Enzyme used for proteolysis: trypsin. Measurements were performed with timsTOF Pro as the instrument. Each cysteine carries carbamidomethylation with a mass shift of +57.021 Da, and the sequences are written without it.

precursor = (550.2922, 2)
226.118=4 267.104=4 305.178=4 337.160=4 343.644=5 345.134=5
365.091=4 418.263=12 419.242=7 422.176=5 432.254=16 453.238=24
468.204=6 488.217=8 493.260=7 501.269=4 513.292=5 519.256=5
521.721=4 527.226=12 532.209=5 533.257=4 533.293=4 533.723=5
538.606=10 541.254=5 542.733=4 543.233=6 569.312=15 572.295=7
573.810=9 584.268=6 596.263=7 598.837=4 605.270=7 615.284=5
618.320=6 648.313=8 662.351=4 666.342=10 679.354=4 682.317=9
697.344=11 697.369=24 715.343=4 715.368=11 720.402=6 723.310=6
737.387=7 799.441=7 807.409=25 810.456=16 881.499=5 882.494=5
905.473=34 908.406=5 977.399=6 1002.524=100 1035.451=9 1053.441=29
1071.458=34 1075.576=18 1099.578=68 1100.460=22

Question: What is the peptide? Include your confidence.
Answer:
  PPPAGFDLTGK	0.99

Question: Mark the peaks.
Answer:
1002.524,y10
1099.578,prec
905.473,y9
453.238,y9++
418.263,y4
682.317,b7
737.387,y7
493.260,y10-NH3++
533.293,y5
305.178,y3
226.118,internal PAG
662.351,y6-H2O